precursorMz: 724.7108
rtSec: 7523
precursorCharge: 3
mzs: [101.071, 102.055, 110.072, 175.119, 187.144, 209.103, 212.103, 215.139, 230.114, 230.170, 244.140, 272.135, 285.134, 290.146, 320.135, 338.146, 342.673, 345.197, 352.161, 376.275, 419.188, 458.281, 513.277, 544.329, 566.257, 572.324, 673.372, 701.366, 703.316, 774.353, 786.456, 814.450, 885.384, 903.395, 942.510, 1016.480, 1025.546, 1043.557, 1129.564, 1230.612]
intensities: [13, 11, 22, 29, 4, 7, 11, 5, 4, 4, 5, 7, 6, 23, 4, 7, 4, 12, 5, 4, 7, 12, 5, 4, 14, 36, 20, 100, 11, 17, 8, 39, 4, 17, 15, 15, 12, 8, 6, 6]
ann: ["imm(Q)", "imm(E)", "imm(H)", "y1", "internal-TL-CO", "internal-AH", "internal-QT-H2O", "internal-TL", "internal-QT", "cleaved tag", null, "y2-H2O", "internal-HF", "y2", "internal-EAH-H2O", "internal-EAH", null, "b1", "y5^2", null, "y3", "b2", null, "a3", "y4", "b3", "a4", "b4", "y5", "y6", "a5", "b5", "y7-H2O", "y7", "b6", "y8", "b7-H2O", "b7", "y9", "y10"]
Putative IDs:
1. [TMT6plex]-DLNELQTLIEAHFEN[Deamidated]R, probability 99%
Mods: a TMT 6/10/11-plex tag on the N-terminus and deamidation on N15; Chemical formula: C92[13C]4H151N24[15N]O32; Monoisotopic mass: 2171.1062 Da; Precursor error: +2.0 ppm; Matched intensity: 97%; Bonds covered: 15 of 15; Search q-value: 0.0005; Protein match: Troponin T, cardiac muscle (Tnnt2, P50752); Organism: Mus musculus; Stretches of unproven order: none

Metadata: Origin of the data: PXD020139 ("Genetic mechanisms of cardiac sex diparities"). Taxon: Mus musculus. Conditions of this sample: material: heart; mixed conditions: sexes and strains or genotypes in one TMT set; fraction: 3. Cleaved with trypsin. Instrument: Q Exactive HF; fragmentation: HCD.